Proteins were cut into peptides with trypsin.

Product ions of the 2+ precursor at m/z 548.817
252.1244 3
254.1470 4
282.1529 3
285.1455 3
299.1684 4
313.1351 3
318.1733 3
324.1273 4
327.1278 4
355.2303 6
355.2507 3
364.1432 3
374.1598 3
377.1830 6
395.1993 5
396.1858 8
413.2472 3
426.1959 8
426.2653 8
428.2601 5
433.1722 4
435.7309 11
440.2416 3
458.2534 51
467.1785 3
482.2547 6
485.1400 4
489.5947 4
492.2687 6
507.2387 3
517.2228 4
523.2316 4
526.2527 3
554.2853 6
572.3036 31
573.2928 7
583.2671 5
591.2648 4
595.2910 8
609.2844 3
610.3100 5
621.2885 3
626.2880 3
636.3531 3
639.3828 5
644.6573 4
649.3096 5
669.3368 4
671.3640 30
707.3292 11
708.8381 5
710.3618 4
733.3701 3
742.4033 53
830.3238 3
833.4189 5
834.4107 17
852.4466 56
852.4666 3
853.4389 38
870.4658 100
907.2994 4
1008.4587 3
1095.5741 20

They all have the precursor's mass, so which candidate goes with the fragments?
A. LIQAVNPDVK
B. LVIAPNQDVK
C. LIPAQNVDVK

LIQAVNPDVK (A).

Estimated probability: 0.99
Ions assigned: 458.2534 y4, 572.3036 y5, 671.3640 y6, 742.4033 y7, 870.4658 y8, 435.7309 y8++, 492.2687 y9++, 355.2303 b3, 426.2653 b4, 639.3828 b6, 440.2416 y4-H2O, 554.2853 y5-H2O, 852.4666 y8-H2O, 853.4389 y8-NH3, 834.4107 b8-NH3, 299.1684 internal-QAV, 327.1278 internal-NPD, 426.1959 internal-VNPD